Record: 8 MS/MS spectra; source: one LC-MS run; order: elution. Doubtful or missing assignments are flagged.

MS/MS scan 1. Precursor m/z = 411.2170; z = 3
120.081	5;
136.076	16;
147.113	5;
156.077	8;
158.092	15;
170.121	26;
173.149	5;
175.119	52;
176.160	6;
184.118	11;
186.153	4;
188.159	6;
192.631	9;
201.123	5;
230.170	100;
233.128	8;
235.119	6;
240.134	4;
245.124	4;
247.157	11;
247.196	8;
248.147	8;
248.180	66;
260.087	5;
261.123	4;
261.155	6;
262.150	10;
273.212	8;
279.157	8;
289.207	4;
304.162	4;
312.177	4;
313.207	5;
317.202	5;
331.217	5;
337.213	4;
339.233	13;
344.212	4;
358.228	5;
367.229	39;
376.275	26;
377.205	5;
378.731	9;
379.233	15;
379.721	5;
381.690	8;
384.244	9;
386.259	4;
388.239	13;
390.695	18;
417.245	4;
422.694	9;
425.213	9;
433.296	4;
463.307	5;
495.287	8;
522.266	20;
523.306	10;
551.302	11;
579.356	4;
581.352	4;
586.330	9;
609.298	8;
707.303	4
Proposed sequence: (+229.16)-HQQSPYSR
ID confidence: fairly high
PTMs: a TMT 6/10/11-plex tag on the N-terminus; Measured neutral mass: 1230.629 Da
Marked peaks:
120.081	5 (none);
136.076	16 (imm. Y);
147.113	5 (none);
156.077	8 (none);
158.092	15 (y1-17);
170.121	26 (none);
173.149	5 (none);
175.119	52 (y1);
176.160	6 (none);
184.118	11 (b1^2+);
186.153	4 (none);
188.159	6 (none);
192.631	9 (none);
201.123	5 (none);
230.170	100 (whole tag);
233.128	8 (none);
235.119	6 (none);
240.134	4 (none);
245.124	4 (y2-17);
247.157	11 (none);
247.196	8 (none);
248.147	8 (b2^2+);
248.180	66 (none);
260.087	5 (none);
261.123	4 (none);
261.155	6 (none);
262.150	10 (y2);
273.212	8 (none);
279.157	8 (none);
289.207	4 (none);
304.162	4 (none);
312.177	4 (b3^2+);
313.207	5 (none);
317.202	5 (none);
331.217	5 (none);
337.213	4 (none);
339.233	13 (a1);
344.212	4 (none);
358.228	5 (none);
367.229	39 (b1);
376.275	26 (none);
377.205	5 (none);
378.731	9 (none);
379.233	15 (none);
379.721	5 (none);
381.690	8 (none);
384.244	9 (none);
386.259	4 (none);
388.239	13 (none);
390.695	18 (none);
417.245	4 (none);
422.694	9 (none);
425.213	9 (y3);
433.296	4 (none);
463.307	5 (none);
495.287	8 (b2);
522.266	20 (y4);
523.306	10 (none);
551.302	11 (none);
579.356	4 (none);
581.352	4 (none);
586.330	9 (none);
609.298	8 (y5);
707.303	4 (none)

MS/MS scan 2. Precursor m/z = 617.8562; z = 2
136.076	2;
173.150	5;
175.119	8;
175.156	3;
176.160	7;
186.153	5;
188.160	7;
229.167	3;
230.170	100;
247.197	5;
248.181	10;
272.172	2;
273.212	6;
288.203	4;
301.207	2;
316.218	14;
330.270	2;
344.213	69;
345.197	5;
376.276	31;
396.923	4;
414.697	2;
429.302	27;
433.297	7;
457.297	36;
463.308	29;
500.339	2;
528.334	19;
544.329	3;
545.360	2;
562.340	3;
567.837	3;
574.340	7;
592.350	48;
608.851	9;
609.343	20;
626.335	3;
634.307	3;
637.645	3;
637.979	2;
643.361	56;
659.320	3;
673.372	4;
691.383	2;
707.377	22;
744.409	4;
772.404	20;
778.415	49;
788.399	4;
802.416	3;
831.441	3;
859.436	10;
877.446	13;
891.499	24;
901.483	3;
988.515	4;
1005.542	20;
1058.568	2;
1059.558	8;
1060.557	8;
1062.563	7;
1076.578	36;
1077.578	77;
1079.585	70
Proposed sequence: (+229.16)-NIADESK(+229.16)
ID confidence: fairly high
PTMs: a TMT 6/10/11-plex tag on the N-terminus and a TMT 6/10/11-plex tag on K7; From protein: Centrosome-associated zinc finger protein Cp190 (Cp190, Q24478); Protein positions: 752-758; Measured neutral mass: 1233.698 Da
Marked peaks:
136.076	2 (none);
173.150	5 (none);
175.119	8 (none);
175.156	3 (none);
176.160	7 (none);
186.153	5 (none);
188.160	7 (none);
229.167	3 (none);
230.170	100 (whole tag);
247.197	5 (none);
248.181	10 (none);
272.172	2 (none);
273.212	6 (none);
288.203	4 (none);
301.207	2 (none);
316.218	14 (a1);
330.270	2 (none);
344.213	69 (b1);
345.197	5 (none);
376.276	31 (y1);
396.923	4 (none);
414.697	2 (none);
429.302	27 (a2);
433.297	7 (none);
457.297	36 (b2);
463.308	29 (y2);
500.339	2 (a3);
528.334	19 (b3);
544.329	3 (none);
545.360	2 (none);
562.340	3 (none);
567.837	3 (none);
574.340	7 (y3-18);
592.350	48 (y3);
608.851	9 (precursor-18^2+);
609.343	20 (precursor-17^2+);
626.335	3 (b4-17);
634.307	3 (none);
637.645	3 (none);
637.979	2 (none);
643.361	56 (b4);
659.320	3 (none);
673.372	4 (none);
691.383	2 (none);
707.377	22 (y4);
744.409	4 (a5);
772.404	20 (b5);
778.415	49 (y5);
788.399	4 (none);
802.416	3 (none);
831.441	3 (a6);
859.436	10 (b6);
877.446	13 (none);
891.499	24 (y6);
901.483	3 (none);
988.515	4 (none);
1005.542	20 (none);
1058.568	2 (none);
1059.558	8 (none);
1060.557	8 (none);
1062.563	7 (none);
1076.578	36 (none);
1077.578	77 (none);
1079.585	70 (none)

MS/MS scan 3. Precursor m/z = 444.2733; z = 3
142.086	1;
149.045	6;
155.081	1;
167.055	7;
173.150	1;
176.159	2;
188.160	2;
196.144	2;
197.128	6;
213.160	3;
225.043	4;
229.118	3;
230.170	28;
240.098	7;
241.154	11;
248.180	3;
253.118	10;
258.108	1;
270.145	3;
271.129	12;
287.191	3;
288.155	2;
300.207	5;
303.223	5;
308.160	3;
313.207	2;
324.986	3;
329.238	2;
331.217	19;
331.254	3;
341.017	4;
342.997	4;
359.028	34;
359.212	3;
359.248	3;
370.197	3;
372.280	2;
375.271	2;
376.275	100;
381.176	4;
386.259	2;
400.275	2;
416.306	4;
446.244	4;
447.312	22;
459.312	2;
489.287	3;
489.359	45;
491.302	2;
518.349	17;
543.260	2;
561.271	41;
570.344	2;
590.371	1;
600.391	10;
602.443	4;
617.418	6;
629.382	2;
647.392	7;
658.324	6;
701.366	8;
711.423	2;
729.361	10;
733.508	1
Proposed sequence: (+229.16)-ESDPAILK(+229.16)
ID confidence: fairly high
PTMs: a TMT 6/10/11-plex tag on the N-terminus and a TMT 6/10/11-plex tag on K8; From protein: asparagine--tRNA ligase (AsnRS-m, Q7JZR5); Protein positions: 395-402; Measured neutral mass: 1329.798 Da
Marked peaks:
142.086	1 (none);
149.045	6 (none);
155.081	1 (none);
167.055	7 (none);
173.150	1 (none);
176.159	2 (none);
188.160	2 (none);
196.144	2 (none);
197.128	6 (none);
213.160	3 (none);
225.043	4 (none);
229.118	3 (none);
230.170	28 (whole tag);
240.098	7 (none);
241.154	11 (none);
248.180	3 (none);
253.118	10 (none);
258.108	1 (none);
270.145	3 (none);
271.129	12 (none);
287.191	3 (none);
288.155	2 (none);
300.207	5 (none);
303.223	5 (none);
308.160	3 (none);
313.207	2 (none);
324.986	3 (none);
329.238	2 (none);
331.217	19 (a1);
331.254	3 (none);
341.017	4 (none);
342.997	4 (none);
359.028	34 (none);
359.212	3 (b1);
359.248	3 (y1-17);
370.197	3 (none);
372.280	2 (none);
375.271	2 (none);
376.275	100 (y1);
381.176	4 (none);
386.259	2 (none);
400.275	2 (none);
416.306	4 (none);
446.244	4 (b2);
447.312	22 (none);
459.312	2 (none);
489.287	3 (none);
489.359	45 (y2);
491.302	2 (none);
518.349	17 (none);
543.260	2 (b3-18);
561.271	41 (b3);
570.344	2 (none);
590.371	1 (none);
600.391	10 (none);
602.443	4 (y3);
617.418	6 (none);
629.382	2 (none);
647.392	7 (none);
658.324	6 (b4);
701.366	8 (a5);
711.423	2 (none);
729.361	10 (b5);
733.508	1 (none)

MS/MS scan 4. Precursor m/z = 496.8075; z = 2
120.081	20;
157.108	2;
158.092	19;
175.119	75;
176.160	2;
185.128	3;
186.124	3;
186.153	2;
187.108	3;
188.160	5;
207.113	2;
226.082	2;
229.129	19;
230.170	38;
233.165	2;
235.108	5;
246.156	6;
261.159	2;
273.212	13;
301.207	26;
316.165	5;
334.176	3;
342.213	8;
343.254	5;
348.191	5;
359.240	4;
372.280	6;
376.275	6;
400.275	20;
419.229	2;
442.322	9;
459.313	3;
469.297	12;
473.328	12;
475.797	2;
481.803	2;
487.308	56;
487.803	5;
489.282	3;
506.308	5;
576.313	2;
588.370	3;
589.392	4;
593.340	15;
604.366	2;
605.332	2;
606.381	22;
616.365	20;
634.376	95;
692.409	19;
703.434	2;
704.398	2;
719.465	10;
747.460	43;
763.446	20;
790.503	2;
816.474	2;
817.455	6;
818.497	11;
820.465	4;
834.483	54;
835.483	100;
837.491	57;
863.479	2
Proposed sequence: (+229.16)-AVSFLAR
ID confidence: fairly high
PTMs: a TMT 6/10/11-plex tag on the N-terminus; Measured neutral mass: 991.600 Da
Marked peaks:
120.081	20 (imm. F);
157.108	2 (y1-18);
158.092	19 (y1-17);
175.119	75 (y1);
176.160	2 (none);
185.128	3 (int LA);
186.124	3 (none);
186.153	2 (none);
187.108	3 (int VS);
188.160	5 (none);
207.113	2 (int SF-28);
226.082	2 (none);
229.129	19 (y2-17);
230.170	38 (whole tag);
233.165	2 (int FL-28);
235.108	5 (int SF);
246.156	6 (y2);
261.159	2 (int FL);
273.212	13 (a1);
301.207	26 (b1);
316.165	5 (int VSF-18);
334.176	3 (int VSF);
342.213	8 (y3-17);
343.254	5 (none);
348.191	5 (int SFL);
359.240	4 (y3);
372.280	6 (a2);
376.275	6 (none);
400.275	20 (b2);
419.229	2 (int SFLA);
442.322	9 (none);
459.313	3 (a3);
469.297	12 (b3-18);
473.328	12 (none);
475.797	2 (none);
481.803	2 (none);
487.308	56 (b3);
487.803	5 (precursor-18^2+);
489.282	3 (y4-17);
506.308	5 (y4);
576.313	2 (y5-17);
588.370	3 (none);
589.392	4 (none);
593.340	15 (y5);
604.366	2 (none);
605.332	2 (none);
606.381	22 (a4);
616.365	20 (b4-18);
634.376	95 (b4);
692.409	19 (y6);
703.434	2 (none);
704.398	2 (none);
719.465	10 (a5);
747.460	43 (b5);
763.446	20 (none);
790.503	2 (a6);
816.474	2 (none);
817.455	6 (none);
818.497	11 (b6);
820.465	4 (none);
834.483	54 (none);
835.483	100 (none);
837.491	57 (none);
863.479	2 (none)

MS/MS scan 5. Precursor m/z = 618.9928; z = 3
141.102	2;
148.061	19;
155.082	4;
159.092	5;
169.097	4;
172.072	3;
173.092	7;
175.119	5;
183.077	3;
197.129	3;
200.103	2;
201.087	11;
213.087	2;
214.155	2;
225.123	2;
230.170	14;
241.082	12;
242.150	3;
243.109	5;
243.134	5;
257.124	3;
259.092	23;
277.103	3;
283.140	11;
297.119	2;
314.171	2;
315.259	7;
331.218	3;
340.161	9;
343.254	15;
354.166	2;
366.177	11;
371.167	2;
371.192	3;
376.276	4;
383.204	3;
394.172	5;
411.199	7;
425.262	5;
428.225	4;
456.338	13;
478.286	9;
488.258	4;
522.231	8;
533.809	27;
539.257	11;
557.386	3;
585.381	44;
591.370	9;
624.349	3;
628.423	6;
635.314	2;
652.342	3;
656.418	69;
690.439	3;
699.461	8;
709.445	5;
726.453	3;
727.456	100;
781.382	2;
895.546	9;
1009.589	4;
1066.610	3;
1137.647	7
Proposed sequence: (+229.16)-IIEAAPANGAQLEAEE
ID confidence: high
PTMs: a TMT 6/10/11-plex tag on the N-terminus; From protein: LD13611p (anon-EST:Posey113, Q9W4R9); Protein positions: 421-436; Measured neutral mass: 1853.957 Da
Marked peaks:
141.102	2 (int AP-28);
148.061	19 (y1);
155.082	4 (none);
159.092	5 (none);
169.097	4 (int AP);
172.072	3 (int NG);
173.092	7 (int EA-28);
175.119	5 (none);
183.077	3 (int EA-18);
197.129	3 (none);
200.103	2 (int AQ);
201.087	11 (int EA);
213.087	2 (none);
214.155	2 (int QL-28);
225.123	2 (int IE-18);
230.170	14 (whole tag);
241.082	12 (none);
242.150	3 (int QL);
243.109	5 (int ANG);
243.134	5 (int IE);
257.124	3 (int GAQ);
259.092	23 (y2-18);
277.103	3 (y2);
283.140	11 (int PAN);
297.119	2 (none);
314.171	2 (int IEA);
315.259	7 (a1);
331.218	3 (none);
340.161	9 (int PANG);
343.254	15 (b1);
354.166	2 (none);
366.177	11 (none);
371.167	2 (int NGAQ);
371.192	3 (int QLE);
376.276	4 (none);
383.204	3 (none);
394.172	5 (none);
411.199	7 (int PANGA);
425.262	5 (none);
428.225	4 (none);
456.338	13 (b2);
478.286	9 (none);
488.258	4 (none);
522.231	8 (none);
533.809	27 (none);
539.257	11 (int PANGAQ);
557.386	3 (a3);
585.381	44 (b3);
591.370	9 (none);
624.349	3 (none);
628.423	6 (a4);
635.314	2 (none);
652.342	3 (none);
656.418	69 (b4);
690.439	3 (none);
699.461	8 (a5);
709.445	5 (b5-18);
726.453	3 (none);
727.456	100 (b5);
781.382	2 (none);
895.546	9 (b7);
1009.589	4 (b8);
1066.610	3 (b9);
1137.647	7 (b10)

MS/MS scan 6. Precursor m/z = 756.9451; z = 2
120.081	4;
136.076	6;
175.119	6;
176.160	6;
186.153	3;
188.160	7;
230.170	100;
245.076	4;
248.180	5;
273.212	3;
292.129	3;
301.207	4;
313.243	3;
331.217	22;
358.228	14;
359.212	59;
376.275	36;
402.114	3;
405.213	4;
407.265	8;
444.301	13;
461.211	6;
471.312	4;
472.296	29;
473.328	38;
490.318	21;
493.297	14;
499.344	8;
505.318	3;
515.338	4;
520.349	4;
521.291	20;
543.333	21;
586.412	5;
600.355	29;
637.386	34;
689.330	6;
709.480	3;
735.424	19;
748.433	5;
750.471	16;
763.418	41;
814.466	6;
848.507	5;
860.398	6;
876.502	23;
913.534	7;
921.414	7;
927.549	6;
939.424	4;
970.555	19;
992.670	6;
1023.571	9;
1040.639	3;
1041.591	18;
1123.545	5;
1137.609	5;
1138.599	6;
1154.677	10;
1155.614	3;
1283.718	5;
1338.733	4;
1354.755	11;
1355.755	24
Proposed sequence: (+229.16)-FLFLQYPSIR
ID confidence: very low
Measured neutral mass: 1511.876 Da
Marked peaks:
120.081	4 (imm. F);
136.076	6 (imm. Y);
175.119	6 (y1);
176.160	6 (none);
186.153	3 (none);
188.160	7 (none);
230.170	100 (whole tag);
245.076	4 (none);
248.180	5 (none);
273.212	3 (none);
292.129	3 (none);
301.207	4 (none);
313.243	3 (none);
331.217	22 (none);
358.228	14 (none);
359.212	59 (none);
376.275	36 (none);
402.114	3 (none);
405.213	4 (int LQY);
407.265	8 (none);
444.301	13 (none);
461.211	6 (none);
471.312	4 (none);
472.296	29 (y4);
473.328	38 (none);
490.318	21 (b2);
493.297	14 (none);
499.344	8 (none);
505.318	3 (none);
515.338	4 (none);
520.349	4 (none);
521.291	20 (none);
543.333	21 (none);
586.412	5 (none);
600.355	29 (none);
637.386	34 (b3);
689.330	6 (none);
709.480	3 (none);
735.424	19 (none);
748.433	5 (precursor-17^2+);
750.471	16 (b4);
763.418	41 (y6);
814.466	6 (none);
848.507	5 (none);
860.398	6 (none);
876.502	23 (y7);
913.534	7 (none);
921.414	7 (none);
927.549	6 (none);
939.424	4 (none);
970.555	19 (none);
992.670	6 (none);
1023.571	9 (y8);
1040.639	3 (none);
1041.591	18 (b6);
1123.545	5 (none);
1137.609	5 (none);
1138.599	6 (none);
1154.677	10 (none);
1155.614	3 (none);
1283.718	5 (none);
1338.733	4 (none);
1354.755	11 (none);
1355.755	24 (none)

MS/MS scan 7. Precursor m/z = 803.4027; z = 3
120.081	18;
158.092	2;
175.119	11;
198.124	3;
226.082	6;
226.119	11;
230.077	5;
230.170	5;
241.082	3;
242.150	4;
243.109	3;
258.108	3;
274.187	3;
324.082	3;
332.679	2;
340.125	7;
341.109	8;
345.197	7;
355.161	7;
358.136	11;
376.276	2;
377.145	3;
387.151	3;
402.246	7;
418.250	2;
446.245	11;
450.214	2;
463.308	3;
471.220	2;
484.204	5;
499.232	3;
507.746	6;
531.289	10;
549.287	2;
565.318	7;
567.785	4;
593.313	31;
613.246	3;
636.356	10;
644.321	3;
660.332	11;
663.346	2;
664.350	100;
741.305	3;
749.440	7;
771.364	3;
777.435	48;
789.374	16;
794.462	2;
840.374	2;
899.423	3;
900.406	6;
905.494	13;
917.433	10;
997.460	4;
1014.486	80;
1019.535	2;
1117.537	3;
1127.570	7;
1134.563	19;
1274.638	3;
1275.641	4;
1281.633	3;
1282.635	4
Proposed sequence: (+229.16)-DTFAIQNDFLPQEEEQVR
ID confidence: high
PTMs: a TMT 6/10/11-plex tag on the N-terminus; Measured neutral mass: 2407.186 Da
Marked peaks:
120.081	18 (imm. F);
158.092	2 (y1-17);
175.119	11 (y1);
198.124	3 (int PQ-28);
226.082	6 (none);
226.119	11 (int PQ);
230.077	5 (int ND);
230.170	5 (whole tag);
241.082	3 (none);
242.150	4 (int IQ);
243.109	3 (int QN);
258.108	3 (int QE);
274.187	3 (y2);
324.082	3 (none);
332.679	2 (none);
340.125	7 (none);
341.109	8 (none);
345.197	7 (b1);
355.161	7 (int PQE);
358.136	11 (int QND);
376.276	2 (none);
377.145	3 (int NDF);
387.151	3 (int QEE);
402.246	7 (y3);
418.250	2 (a2);
446.245	11 (b2);
450.214	2 (y7-18^2+);
463.308	3 (none);
471.220	2 (int IQND);
484.204	5 (int PQEE);
499.232	3 (y8-17^2+);
507.746	6 (y8^2+);
531.289	10 (y4);
549.287	2 (none);
565.318	7 (a3);
567.785	4 (none);
593.313	31 (b3);
613.246	3 (int PQEEE);
636.356	10 (a4);
644.321	3 (none);
660.332	11 (y5);
663.346	2 (none);
664.350	100 (b4);
741.305	3 (int PQEEEQ);
749.440	7 (a5);
771.364	3 (y6-18);
777.435	48 (b5);
789.374	16 (y6);
794.462	2 (none);
840.374	2 (none);
899.423	3 (y7-18);
900.406	6 (y7-17);
905.494	13 (b6);
917.433	10 (y7);
997.460	4 (y8-17);
1014.486	80 (y8);
1019.535	2 (b7);
1117.537	3 (b8-17);
1127.570	7 (y9);
1134.563	19 (b8);
1274.638	3 (y10);
1275.641	4 (y10 13C);
1281.633	3 (b9);
1282.635	4 (b9 13C)

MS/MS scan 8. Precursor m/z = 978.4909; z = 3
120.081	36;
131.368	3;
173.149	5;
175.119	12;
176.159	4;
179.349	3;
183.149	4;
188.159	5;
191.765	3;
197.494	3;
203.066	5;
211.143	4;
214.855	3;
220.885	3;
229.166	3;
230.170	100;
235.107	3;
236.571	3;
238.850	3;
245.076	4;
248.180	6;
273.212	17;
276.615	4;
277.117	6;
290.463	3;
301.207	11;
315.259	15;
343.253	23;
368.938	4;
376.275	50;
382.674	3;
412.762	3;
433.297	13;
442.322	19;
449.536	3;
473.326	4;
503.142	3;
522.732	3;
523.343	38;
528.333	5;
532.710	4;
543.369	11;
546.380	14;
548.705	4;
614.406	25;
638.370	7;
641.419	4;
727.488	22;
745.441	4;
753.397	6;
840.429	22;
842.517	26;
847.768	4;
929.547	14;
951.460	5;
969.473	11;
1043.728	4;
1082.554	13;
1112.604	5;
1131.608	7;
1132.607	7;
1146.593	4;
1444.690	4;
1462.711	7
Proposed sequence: (+229.16)-IVTALDSSDESDFEILESDDFK(+229.16)
ID confidence: high
PTMs: a TMT 6/10/11-plex tag on the N-terminus and a TMT 6/10/11-plex tag on K22; From protein: RE18169p (Dmel\CG12576, Q9VR57); Protein positions: 348-369; Measured neutral mass: 2932.451 Da
Marked peaks:
120.081	36 (imm. F);
131.368	3 (none);
173.149	5 (none);
175.119	12 (none);
176.159	4 (none);
179.349	3 (none);
183.149	4 (none);
188.159	5 (none);
191.765	3 (none);
197.494	3 (none);
203.066	5 (int DS);
211.143	4 (none);
214.855	3 (none);
220.885	3 (none);
229.166	3 (none);
230.170	100 (whole tag);
235.107	3 (none);
236.571	3 (none);
238.850	3 (none);
245.076	4 (int DE);
248.180	6 (none);
273.212	17 (none);
276.615	4 (none);
277.117	6 (int FE);
290.463	3 (none);
301.207	11 (none);
315.259	15 (a1);
343.253	23 (b1);
368.938	4 (none);
376.275	50 (y1);
382.674	3 (none);
412.762	3 (none);
433.297	13 (none);
442.322	19 (b2);
449.536	3 (none);
473.326	4 (none);
503.142	3 (none);
522.732	3 (none);
523.343	38 (y2);
528.333	5 (none);
532.710	4 (none);
543.369	11 (b3);
546.380	14 (none);
548.705	4 (none);
614.406	25 (b4);
638.370	7 (y3);
641.419	4 (none);
727.488	22 (b5);
745.441	4 (none);
753.397	6 (y4);
840.429	22 (y5);
842.517	26 (b6);
847.768	4 (none);
929.547	14 (b7);
951.460	5 (y6-18);
969.473	11 (y6);
1043.728	4 (none);
1082.554	13 (y7);
1112.604	5 (none);
1131.608	7 (b9);
1132.607	7 (b9 13C);
1146.593	4 (none);
1444.690	4 (b12-18);
1462.711	7 (b12)

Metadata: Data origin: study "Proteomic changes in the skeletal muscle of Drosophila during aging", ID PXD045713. The sample under study is from Drosophila melanogaster. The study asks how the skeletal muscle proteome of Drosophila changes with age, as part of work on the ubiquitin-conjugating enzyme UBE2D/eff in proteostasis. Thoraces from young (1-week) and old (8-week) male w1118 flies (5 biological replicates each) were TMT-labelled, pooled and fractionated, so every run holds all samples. Protease: trypsin. MS2 spectra: HCD, acquired on Orbitrap Fusion.